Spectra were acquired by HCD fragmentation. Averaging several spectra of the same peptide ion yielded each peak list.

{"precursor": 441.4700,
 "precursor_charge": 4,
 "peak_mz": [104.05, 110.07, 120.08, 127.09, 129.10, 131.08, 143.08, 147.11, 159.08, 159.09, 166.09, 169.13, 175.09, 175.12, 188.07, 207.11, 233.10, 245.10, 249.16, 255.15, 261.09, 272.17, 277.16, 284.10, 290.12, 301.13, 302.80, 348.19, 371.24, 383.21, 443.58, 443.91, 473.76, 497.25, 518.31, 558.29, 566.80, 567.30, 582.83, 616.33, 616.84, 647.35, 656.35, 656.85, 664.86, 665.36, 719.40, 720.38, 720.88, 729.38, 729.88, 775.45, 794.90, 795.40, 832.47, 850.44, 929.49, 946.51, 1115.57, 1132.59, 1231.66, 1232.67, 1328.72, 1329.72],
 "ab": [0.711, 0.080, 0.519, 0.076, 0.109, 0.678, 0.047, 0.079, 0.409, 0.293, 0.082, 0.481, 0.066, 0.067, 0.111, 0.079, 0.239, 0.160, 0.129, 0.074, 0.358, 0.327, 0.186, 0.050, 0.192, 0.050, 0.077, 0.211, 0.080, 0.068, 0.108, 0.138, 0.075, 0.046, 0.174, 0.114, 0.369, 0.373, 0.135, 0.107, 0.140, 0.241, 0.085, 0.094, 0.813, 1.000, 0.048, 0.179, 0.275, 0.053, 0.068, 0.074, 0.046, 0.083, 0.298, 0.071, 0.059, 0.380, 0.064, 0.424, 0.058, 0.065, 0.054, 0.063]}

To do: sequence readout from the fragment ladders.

Precursor m/z 441.4700 at 4+ works out to 1761.851 Da neutral mass.

y series, read from the C-terminus, beginning at water plus a proton (19.018):
y1 175.12: +156.10 = R
y2 272.17: +97.05 = P
y3 371.24: +99.07 = V
y4 518.31: +147.07 = F
y5 647.35: +129.04 = E
y6 775.45: +128.10 = K
y7 832.47: +57.02 = G
y8 946.51: +114.04 = N
y9 1132.59: +186.08 = W
y10 1231.66: +99.07 = V
y11 1328.72: +97.06 = P
Interval from the last y ion to the full peptide (MH+): 434.14 = a gap that this step does not resolve

These singly charged ions give only part of the sequence: <434.14>PVWNGKEFVPR.

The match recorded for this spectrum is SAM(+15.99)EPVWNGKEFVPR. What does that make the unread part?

434.14 = SAM(+15.99)E (calculated 434.147)
The peptide's calculated mass is 1761.851 Da.

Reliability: firm
Ion assignments:
  104.05 imm(M)
  120.08 imm(F)
  131.08 a2
  159.08 b2
  159.09 imm(W)
  175.12 y1
  255.15 y2-NH3
  272.17 y2
  301.13 WN internal
  371.24 y3
  383.21 PVW internal
  443.58 y11^3+
  443.91 y11^3+ isotope
  473.76 y8^2+
  497.25 PVWN internal
  518.31 y4
  558.29 y9-NH3^2+
  566.80 y9^2+
  567.30 y9^2+ isotope
  616.33 y10^2+
  616.84 y10^2+ isotope
  647.35 y5
  656.35 y11-NH3^2+
  656.85 y11-NH3^2+ isotope
  664.86 y11^2+
  665.36 y11^2+ isotope
  720.38 y12-H2O^2+
  720.88 y12-H2O^2+ isotope
  729.38 y12^2+
  729.88 y12^2+ isotope
  775.45 y6
  832.47 y7
  929.49 y8-NH3
  946.51 y8
  1115.57 y9-NH3
  1132.59 y9
  1231.66 y10
  1232.67 y10 isotope
  1328.72 y11
  1329.72 y11 isotope